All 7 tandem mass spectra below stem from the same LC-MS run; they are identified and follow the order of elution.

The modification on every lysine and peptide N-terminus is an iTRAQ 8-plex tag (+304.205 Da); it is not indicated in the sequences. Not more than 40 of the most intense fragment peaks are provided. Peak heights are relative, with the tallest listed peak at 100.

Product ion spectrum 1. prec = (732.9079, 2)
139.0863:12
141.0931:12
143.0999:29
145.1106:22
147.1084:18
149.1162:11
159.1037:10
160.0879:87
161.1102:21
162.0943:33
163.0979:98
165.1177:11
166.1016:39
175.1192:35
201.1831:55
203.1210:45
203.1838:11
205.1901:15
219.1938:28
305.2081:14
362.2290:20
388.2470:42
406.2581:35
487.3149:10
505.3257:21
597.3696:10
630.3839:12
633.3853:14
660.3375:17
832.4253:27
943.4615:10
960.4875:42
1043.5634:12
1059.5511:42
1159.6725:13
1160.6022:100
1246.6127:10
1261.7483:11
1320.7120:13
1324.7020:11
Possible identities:
1. TVQTAAANAASR: 0.90
Ion assignments:
- 175.1192: y1
- 406.2581: b1
- 487.3149: b2-H2O
- 505.3257: b2
- 633.3853: b3
- 660.3375: y7
- 832.4253: y9
- 943.4615: y10-NH3
- 960.4875: y10
- 1043.5634: b8-H2O
- 1059.5511: y11

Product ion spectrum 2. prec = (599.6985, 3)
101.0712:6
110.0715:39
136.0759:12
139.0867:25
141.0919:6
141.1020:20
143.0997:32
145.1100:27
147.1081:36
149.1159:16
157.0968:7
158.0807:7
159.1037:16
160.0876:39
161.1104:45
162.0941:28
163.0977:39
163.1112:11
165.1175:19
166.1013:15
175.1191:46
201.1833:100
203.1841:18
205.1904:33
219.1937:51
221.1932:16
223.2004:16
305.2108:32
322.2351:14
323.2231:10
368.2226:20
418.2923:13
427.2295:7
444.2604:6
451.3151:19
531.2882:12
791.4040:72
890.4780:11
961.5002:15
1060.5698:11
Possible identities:
1. KVAVPYSPATR: 0.99
Ion assignments:
- 136.0759: immonium Y
- 175.1191: y1
- 305.2108: tag ion
- 427.2295: y4-NH3
- 444.2604: y4
- 531.2882: y5
- 791.4040: y7
- 890.4780: y8
- 961.5002: y9
- 1060.5698: y10

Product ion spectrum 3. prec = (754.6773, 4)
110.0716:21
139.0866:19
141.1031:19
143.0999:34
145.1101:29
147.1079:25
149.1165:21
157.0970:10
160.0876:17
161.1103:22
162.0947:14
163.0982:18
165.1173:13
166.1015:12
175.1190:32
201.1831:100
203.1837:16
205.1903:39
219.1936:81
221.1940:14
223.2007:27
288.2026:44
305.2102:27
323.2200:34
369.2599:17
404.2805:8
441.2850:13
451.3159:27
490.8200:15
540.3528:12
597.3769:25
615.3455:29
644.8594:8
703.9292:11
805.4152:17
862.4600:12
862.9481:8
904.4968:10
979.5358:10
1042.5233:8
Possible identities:
1. KGSVVNVNPVNTRPQSDTPEIR: 0.90
Ion assignments:
- 175.1190: y1
- 288.2026: y2
- 305.2102: tag ion
- 369.2599: b1++
- 441.2850: b3++
- 490.8200: b4++
- 540.3528: b5++
- 597.3769: b6++
- 615.3455: y5
- 703.9292: b8++
- 805.4152: y14++
- 1042.5233: y9

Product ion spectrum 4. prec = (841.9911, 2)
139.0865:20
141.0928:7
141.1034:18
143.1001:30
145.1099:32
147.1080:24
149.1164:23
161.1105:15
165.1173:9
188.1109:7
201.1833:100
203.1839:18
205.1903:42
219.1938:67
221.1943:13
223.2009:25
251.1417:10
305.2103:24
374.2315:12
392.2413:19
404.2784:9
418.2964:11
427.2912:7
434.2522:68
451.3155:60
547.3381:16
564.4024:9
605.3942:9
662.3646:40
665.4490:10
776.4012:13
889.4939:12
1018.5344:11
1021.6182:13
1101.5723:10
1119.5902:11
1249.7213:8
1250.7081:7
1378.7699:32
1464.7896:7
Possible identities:
1. EIDGGLETIK: 0.99
Ion assignments:
- 305.2103: tag ion
- 434.2522: b1
- 451.3155: y1
- 547.3381: b2
- 564.4024: y2
- 662.3646: b3
- 665.4490: y3
- 776.4012: b5
- 889.4939: b6
- 1018.5344: b7
- 1021.6182: y7
- 1101.5723: b8-H2O
- 1119.5902: b8
- 1249.7213: y9

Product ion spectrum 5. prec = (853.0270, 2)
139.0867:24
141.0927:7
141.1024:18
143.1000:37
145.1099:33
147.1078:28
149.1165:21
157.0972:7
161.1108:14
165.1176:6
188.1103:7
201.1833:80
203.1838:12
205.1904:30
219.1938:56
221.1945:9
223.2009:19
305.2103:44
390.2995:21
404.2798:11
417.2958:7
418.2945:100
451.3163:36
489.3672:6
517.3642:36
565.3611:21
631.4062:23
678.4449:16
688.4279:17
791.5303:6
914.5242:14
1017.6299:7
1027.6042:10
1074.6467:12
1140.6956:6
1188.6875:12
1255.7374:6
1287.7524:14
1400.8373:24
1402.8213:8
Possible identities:
1. IVNGPEILNK: 0.99
Ion assignments:
- 305.2103: tag ion
- 390.2995: a1
- 418.2945: b1
- 451.3163: y1
- 489.3672: a2
- 517.3642: b2
- 565.3611: y2
- 631.4062: b3
- 678.4449: y3
- 688.4279: b4
- 791.5303: y4
- 914.5242: b6
- 1017.6299: y6
- 1027.6042: b7
- 1074.6467: y7
- 1140.6956: b8
- 1188.6875: y8
- 1287.7524: y9

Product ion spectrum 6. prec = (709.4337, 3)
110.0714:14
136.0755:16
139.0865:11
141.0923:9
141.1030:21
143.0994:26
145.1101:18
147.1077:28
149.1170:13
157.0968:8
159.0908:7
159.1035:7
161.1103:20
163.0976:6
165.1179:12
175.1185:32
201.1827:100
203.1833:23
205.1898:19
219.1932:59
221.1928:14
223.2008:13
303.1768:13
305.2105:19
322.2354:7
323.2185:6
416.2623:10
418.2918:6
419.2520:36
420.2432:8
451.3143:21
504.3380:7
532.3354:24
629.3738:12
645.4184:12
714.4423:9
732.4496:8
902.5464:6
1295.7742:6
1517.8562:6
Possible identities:
1. NLLSVAYKNVIGAR: 0.99
Ion assignments:
- 136.0755: immonium Y
- 175.1185: y1
- 303.1768: y3
- 305.2105: tag ion
- 416.2623: y4
- 419.2520: b1
- 504.3380: a2
- 532.3354: b2
- 629.3738: y6
- 645.4184: b3
- 714.4423: b4-H2O
- 732.4496: b4
- 902.5464: b6
- 1295.7742: y9

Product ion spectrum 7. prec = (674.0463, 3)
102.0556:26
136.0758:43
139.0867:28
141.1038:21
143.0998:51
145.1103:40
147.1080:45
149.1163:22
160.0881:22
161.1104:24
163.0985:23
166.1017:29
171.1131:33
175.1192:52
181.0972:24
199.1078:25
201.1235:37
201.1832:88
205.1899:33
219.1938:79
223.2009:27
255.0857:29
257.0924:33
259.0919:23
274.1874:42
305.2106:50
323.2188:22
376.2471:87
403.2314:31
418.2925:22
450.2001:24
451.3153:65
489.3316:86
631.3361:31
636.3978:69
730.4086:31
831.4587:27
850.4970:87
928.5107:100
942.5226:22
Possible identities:
1. AIFVDLEPTVIDEVR: 0.99
Ion assignments:
- 102.0556: immonium E
- 175.1192: y1
- 274.1874: y2
- 305.2106: tag ion
- 376.2471: b1
- 403.2314: y3
- 489.3316: b2
- 631.3361: y5
- 636.3978: b3
- 730.4086: y6
- 831.4587: y7
- 850.4970: b5
- 928.5107: y8

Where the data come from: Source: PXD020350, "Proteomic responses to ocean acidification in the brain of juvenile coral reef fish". Organism(s): Acanthochromis polyacanthus. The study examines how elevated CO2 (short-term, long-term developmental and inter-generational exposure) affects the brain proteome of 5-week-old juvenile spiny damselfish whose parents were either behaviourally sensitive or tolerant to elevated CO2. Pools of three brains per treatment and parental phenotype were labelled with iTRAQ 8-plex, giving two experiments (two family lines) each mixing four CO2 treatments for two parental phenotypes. Recorded for this sample: material: whole brain; time: juvenile, 5 weeks old; extract: protein, tryptic peptides, SCX fractionated; mixed channels: control and elevated CO2 (short-term, long-term, inter-generational) for sensitive and tolerant parental phenotypes. Digest: trypsin. What were the spectra measured on? Q Exactive HF.